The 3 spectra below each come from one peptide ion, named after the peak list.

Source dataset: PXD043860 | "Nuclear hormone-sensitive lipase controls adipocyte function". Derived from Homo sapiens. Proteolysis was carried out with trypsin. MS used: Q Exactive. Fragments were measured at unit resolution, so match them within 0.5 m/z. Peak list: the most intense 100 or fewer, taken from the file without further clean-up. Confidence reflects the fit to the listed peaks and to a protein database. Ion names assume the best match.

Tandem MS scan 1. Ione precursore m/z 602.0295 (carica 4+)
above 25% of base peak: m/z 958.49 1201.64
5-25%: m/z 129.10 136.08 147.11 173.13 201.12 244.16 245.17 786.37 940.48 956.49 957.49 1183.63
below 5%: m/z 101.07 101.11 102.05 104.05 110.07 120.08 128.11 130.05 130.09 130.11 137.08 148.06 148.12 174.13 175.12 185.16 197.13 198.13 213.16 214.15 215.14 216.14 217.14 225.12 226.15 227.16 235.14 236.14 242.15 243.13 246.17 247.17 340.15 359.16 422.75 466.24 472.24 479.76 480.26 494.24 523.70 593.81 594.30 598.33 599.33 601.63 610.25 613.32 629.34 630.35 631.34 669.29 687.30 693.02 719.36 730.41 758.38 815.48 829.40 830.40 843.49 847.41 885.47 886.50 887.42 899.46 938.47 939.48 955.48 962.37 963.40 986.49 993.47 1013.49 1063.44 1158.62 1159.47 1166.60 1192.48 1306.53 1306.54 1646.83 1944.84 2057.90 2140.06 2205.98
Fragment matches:
y1 +K 147.11
b11^2 599.33
b17^2 958.49
y1-H2O 129.10
Proposed peptide: KSSADTEFSDEC(cam)TTAERVLMK (prob. 90%)
Neutral mass: 2404.089 Da

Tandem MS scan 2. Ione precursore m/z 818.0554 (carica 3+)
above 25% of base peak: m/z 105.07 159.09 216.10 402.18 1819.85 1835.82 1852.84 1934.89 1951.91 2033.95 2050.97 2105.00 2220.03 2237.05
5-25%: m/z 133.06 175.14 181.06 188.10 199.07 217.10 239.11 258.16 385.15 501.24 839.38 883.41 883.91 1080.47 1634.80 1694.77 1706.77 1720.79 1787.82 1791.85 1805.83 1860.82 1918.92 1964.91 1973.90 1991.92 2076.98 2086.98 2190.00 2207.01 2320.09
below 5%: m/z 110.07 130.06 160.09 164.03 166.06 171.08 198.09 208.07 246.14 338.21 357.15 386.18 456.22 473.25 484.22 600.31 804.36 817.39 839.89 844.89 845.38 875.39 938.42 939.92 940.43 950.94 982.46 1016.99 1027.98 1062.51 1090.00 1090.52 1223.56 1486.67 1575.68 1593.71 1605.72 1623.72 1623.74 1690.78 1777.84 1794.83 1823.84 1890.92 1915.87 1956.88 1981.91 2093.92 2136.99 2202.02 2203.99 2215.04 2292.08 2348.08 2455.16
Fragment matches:
y2 +VK 246.14
y3^2 +A 159.09
y5 +LA 501.24
y18 1835.82
y19 +E 1964.91
b4^2 216.10
b19 1951.91
b22 +LAA 2207.01
y1-NH3 130.06
y5-NH3 484.22
y17-H2O 1720.79
b22-NH3 2190.00
Proposed peptide: M(ox)EPGGEPTGAKESSTLM(ox)ESLAAVK (prob. 85%)
Neutral mass: 2451.144 Da

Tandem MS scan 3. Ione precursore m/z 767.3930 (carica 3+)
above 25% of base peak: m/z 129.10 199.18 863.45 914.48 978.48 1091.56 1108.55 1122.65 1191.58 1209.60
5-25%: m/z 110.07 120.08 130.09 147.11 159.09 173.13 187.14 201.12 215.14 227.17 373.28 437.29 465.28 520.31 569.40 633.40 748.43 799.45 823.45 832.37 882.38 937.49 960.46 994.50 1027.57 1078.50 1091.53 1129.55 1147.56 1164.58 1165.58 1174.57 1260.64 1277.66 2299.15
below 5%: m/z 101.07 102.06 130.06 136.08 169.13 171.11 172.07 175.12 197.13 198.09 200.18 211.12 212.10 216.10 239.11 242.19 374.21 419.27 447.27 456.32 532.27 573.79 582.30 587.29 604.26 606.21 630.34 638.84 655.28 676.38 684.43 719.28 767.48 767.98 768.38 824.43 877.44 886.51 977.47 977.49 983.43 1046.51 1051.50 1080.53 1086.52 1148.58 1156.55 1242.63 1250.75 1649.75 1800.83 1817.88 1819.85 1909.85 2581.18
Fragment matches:
y1 +K 147.11
y3 +LI 373.28
y3^2 187.14
y4 +M(ox) 520.31
y5 +I 633.40
y6 +D 748.43
y10 1191.58
b2 +II 227.17
b4 +TH 465.28
b6 +PN 676.38
b7 +F 823.45
b8 +N 937.49
b9 +G 994.50
b10 +N 1108.55
b11 +T 1209.60
b13^2 +LD 719.28
y1-H2O 129.10
y2-H2O 242.19
y8-NH3 960.46
y10-NH3 1174.57
y10-H2O^2 587.29
y16-NH3 1817.88
b4-H2O 447.27
b10-NH3 1091.56
b15-NH3 1649.75
b17-NH3 1909.85
a2 199.18
a4 437.29
immonium H 110.07
immonium F 120.08
b7 M+1 824.43
Proposed peptide: IITHPNFNGNTLDNDIM(ox)LIK selected as M+1 (prob. 90%)
Neutral mass: 2299.157 Da (M+1 peak)